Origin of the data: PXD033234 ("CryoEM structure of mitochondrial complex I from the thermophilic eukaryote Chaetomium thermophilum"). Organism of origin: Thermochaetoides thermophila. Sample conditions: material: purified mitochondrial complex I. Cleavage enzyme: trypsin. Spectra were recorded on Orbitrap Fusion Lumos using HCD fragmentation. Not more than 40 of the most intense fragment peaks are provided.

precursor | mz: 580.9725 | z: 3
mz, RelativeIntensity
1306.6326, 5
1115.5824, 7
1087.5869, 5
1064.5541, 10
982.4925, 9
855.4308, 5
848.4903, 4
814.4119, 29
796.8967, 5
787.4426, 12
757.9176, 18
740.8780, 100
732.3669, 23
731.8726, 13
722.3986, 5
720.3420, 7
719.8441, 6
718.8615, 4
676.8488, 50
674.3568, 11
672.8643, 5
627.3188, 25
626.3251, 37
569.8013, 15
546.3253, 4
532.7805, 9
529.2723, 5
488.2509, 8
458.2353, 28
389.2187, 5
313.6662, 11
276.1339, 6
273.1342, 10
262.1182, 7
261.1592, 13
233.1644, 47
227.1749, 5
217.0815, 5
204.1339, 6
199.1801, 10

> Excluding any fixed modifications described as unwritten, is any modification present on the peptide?
None to report.

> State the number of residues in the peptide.
The peptide has 16 residues.

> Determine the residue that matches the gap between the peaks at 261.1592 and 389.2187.
The spacing of 128.0595 matches glutamine (Q), whose residue mass is 128.0586.

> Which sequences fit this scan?
LFQVDRPASTPAPADR (confident)

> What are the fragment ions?
458.2353 = y4 | 529.2723 = y5 | 626.3251 = y6 | 313.6662 = y6^2+ | 814.4119 = y8 | 982.4925 = y10 | 569.8013 = y11^2+ | 627.3188 = y12^2+ | 676.8488 = y13^2+ | 740.8780 = y14^2+ | 261.1592 = b2 | 389.2187 = b3 | 1115.5824 = b10 | 731.8726 = y14-H2O^2+ | 732.3669 = y14-NH3^2+ | 233.1644 = a2 | 1087.5869 = a10 | 276.1339 = int FQ

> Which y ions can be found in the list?
y4, y5, y6, y8, y10, y11, y12, y13 and y14.

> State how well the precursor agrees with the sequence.
Calculated m/z 580.9724 implies an error of +0.1 ppm.

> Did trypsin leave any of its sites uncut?
None.

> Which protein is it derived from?
GPI ethanolamine phosphate transferase 1 (CTHT_0034050, G0S637, Chaetomium thermophilum), residues 39 to 54.